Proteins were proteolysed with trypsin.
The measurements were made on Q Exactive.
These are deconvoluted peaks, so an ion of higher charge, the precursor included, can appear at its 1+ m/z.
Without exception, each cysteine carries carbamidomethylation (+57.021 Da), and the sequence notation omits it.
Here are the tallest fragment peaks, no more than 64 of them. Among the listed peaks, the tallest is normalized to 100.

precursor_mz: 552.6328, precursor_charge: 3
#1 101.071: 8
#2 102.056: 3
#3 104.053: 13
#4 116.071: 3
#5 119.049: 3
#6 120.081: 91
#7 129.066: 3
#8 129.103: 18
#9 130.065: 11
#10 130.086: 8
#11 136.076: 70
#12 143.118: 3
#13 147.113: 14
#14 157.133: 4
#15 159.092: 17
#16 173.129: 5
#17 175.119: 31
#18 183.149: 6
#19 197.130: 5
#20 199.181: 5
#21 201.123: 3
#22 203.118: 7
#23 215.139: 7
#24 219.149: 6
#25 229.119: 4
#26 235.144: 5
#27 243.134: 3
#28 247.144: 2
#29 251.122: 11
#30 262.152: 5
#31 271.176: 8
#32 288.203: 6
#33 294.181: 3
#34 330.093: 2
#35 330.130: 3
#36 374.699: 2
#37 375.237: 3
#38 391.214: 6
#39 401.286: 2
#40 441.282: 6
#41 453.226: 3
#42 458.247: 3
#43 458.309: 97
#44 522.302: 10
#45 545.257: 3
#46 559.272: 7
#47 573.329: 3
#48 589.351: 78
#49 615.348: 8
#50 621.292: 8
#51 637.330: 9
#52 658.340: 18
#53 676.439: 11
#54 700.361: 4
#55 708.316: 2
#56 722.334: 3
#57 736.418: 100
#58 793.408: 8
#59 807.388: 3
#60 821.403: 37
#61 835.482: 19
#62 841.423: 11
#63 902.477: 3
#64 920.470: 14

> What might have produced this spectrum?
LSKDDVYVFMGLIR
Match confidence: very high

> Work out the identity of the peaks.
[(104.053, "imm. M"), (120.081, "imm. F"), (136.076, "imm. Y"), (173.129, "a2"), (175.119, "y1"), (201.123, "b2"), (219.149, "int VF-CO"), (247.144, "int VF"), (271.176, "y2-NH3"), (288.203, "y2"), (330.130, "int DDV"), (401.286, "y3"), (441.282, "y4-NH3"), (458.309, "y4"), (559.272, "b5"), (589.351, "y5"), (658.340, "b6"), (736.418, "y6"), (793.408, "a7"), (821.403, "b7"), (835.482, "y7"), (920.470, "b8")]

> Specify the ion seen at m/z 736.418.
Ion: y6. m/z: 736.418. Corresponds to the last 6 residues (FMGLIR), charge 1+.

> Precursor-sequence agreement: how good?
The calculated m/z equals 552.6324; accordingly, the error equals +0.8 ppm.

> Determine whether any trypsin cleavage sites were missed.
Total missed: 1 (after K3).

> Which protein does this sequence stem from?
Dynein heavy chain, putative (Tb11.02.0760, Q386I6), residues 2131 to 2144.